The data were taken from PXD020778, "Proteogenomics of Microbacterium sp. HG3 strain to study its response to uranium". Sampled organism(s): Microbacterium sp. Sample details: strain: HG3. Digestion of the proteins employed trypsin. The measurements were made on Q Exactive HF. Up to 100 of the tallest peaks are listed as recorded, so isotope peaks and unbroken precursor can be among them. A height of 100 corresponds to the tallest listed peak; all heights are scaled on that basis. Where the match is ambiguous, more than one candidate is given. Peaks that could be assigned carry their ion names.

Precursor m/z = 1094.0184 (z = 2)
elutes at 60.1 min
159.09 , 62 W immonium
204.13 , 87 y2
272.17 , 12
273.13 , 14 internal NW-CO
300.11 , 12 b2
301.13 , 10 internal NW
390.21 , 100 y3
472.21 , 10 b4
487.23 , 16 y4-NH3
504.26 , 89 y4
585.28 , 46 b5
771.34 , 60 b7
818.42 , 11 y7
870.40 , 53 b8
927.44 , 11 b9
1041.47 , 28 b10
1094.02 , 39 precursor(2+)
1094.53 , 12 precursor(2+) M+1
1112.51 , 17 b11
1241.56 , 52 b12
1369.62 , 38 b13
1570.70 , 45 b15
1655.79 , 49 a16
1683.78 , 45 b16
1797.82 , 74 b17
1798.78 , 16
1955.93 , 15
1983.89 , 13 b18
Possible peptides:
  C(pyrocam)RATIGEVGNAEQSNINWGK - moderate, 70%
Observed mass: 2186.022 Da